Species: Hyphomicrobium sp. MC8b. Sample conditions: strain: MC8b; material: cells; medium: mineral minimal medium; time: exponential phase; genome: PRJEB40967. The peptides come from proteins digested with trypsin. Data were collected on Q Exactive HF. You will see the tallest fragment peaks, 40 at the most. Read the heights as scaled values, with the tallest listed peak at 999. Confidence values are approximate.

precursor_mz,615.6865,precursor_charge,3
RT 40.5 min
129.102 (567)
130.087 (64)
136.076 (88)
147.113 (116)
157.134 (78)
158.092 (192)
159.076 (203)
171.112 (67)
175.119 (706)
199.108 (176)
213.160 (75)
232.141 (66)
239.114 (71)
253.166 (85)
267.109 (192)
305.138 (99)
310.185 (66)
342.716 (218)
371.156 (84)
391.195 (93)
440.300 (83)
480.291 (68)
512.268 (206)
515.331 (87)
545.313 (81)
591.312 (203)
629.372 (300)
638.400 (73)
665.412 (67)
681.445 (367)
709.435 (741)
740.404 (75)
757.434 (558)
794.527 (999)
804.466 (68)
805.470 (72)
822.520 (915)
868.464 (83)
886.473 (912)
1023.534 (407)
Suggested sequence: LRGIPTAIHEQNAVLGR
Probability: 0.99
Modified residues: none
Elemental formula: C80H137N27O23
Intensity explained: 78%
Precursor neutral mass: 1844.038 Da
Order taken from the database: L1-I4, P5-T6, A13-L15
Fragment ions:
129.102 (567) ?
130.087 (64) ?
136.076 (88) ?
147.113 (116) ?
157.134 (78) ?
158.092 (192) y1-NH3
159.076 (203) ?
171.112 (67) int. GI
175.119 (706) y1
199.108 (176) int. PT
213.160 (75) int. VL
232.141 (66) y2
239.114 (71) int. HE-CO
253.166 (85) b2-NH3
267.109 (192) int. HE
305.138 (99) ?
310.185 (66) b3-NH3
342.716 (218) ?
371.156 (84) ?
391.195 (93) ?
440.300 (83) b4
480.291 (68) b9^2
512.268 (206) y9^2
515.331 (87) y5
545.313 (81) ?
591.312 (203) ?
629.372 (300) y6
638.400 (73) b6
665.412 (67) ?
681.445 (367) a7
709.435 (741) b7
740.404 (75) y7-NH3
757.434 (558) y7
794.527 (999) a8
804.466 (68) ?
805.470 (72) ?
822.520 (915) b8
868.464 (83) y8-H2O
886.473 (912) y8
1023.534 (407) y9